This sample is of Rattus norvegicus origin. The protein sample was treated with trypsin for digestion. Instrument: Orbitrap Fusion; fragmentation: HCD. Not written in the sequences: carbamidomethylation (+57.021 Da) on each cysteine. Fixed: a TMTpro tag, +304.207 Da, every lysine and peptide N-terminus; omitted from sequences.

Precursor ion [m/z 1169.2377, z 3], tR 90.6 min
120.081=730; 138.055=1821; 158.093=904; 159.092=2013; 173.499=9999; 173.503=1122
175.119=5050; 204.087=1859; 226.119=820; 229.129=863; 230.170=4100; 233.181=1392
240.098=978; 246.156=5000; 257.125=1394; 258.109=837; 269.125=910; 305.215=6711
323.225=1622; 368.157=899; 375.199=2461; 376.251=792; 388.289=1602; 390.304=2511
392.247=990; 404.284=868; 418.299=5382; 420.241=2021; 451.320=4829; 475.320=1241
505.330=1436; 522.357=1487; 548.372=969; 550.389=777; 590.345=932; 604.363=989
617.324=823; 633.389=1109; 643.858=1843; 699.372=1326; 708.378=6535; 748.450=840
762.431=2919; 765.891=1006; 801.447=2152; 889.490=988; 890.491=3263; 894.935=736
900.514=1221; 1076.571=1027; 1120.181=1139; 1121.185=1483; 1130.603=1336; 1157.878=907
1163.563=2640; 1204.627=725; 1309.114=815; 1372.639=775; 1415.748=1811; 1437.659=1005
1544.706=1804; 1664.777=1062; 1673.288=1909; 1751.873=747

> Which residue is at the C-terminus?
R, that is, arginine.

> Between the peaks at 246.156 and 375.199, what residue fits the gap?
Difference 129.043, in line with glutamate (E) (residue mass 129.043).

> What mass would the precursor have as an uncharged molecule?
Applying (m/z − 1.00728) × 3 yields 3504.691 Da.

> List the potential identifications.
1. LSQEQWQQQQEEEDERETVALLEEAR (0.99)

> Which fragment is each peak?
* 175.119 = y1
* 246.156 = y2
* 375.199 = y3
* 617.324 = y5
* 801.447 = y7
* 900.514 = y8
* 1130.603 = y10
* 643.858 = y11^2
* 1415.748 = y12
* 708.378 = y12^2
* 765.891 = y13^2
* 894.935 = y15^2
* 1372.639 = y22^2
* 1544.706 = y25^2
* 418.299 = b1
* 505.330 = b2
* 633.389 = b3
* 762.431 = b4
* 890.491 = b5
* 1076.571 = b6
* 1204.627 = b7
* 158.093 = y1-17
* 229.129 = y2-17
* 699.372 = y12-18^2
* 390.304 = a1
* 1163.563 = precursor-17^3
* 240.098 = int. QE-18
* 257.125 = int. QQ
* 258.109 = int. QE
* 159.092 = Imm-W
* 305.215 = whole tag

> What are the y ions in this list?
y1, y2, y3, y5, y7, y8, y10, y11, y12, y13, y15, y22 and y25.

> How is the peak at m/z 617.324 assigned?
m/z 617.324 is assigned as y5, that is, the last 5 residues (LEEAR), charge 1+.

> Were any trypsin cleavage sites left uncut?
1, C-terminal to R16.